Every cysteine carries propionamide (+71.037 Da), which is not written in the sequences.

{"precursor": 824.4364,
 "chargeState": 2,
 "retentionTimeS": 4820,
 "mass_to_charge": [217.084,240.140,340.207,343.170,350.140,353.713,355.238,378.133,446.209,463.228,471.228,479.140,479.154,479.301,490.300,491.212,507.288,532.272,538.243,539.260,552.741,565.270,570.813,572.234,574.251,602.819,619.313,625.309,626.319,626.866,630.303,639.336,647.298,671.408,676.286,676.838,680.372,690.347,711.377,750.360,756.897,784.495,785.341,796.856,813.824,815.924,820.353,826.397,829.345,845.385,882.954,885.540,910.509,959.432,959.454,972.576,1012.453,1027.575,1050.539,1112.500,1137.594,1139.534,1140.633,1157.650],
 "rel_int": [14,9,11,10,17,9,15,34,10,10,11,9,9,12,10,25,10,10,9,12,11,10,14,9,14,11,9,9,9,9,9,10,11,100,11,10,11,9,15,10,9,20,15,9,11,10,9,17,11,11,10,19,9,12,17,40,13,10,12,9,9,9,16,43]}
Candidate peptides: {"N[Deamidated]DFIGQSTIPLNSLK": "90%"}
Modifications: deamidation on N1
Formula: C73H118N18O25
Calculated mass: 1646.8516 Da
Error: +4.1 ppm
Bond coverage: 6 of 14
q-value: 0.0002
Protein match: 1-phosphatidylinositol 4,5-bisphosphate phosphodiesterase delta-1 (PLCD1, P51178)
Position in protein: 713-727
Species: Homo sapiens
Order not fixed by the main ion series: N1-F3, G5-Q6, P10-K15
Peak labels: 350.140: a3, 378.133: b3, 491.212: b4, 570.813: y11-NH3²⁺, 626.866: y12-H2O²⁺, 671.408: y6, 676.286: b6, 784.495: y7, 815.924: precursor-NH3²⁺, 885.540: y8, 959.454: b9-H2O, 972.576: y9, 1140.633: y11-NH3, 1157.650: y11

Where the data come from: Sample source (organism): Homo sapiens. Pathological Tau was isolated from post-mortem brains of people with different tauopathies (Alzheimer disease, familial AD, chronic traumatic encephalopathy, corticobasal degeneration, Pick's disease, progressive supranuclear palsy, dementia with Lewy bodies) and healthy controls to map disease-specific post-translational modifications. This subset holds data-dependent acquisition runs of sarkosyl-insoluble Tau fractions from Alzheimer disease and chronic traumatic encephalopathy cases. Sample conditions: material: cerebral cortex; clinical group: Alzheimer disease; extract: sarkosyl-insoluble fraction. enzyme=trypsin. Mass spectrometer used: timsTOF Pro.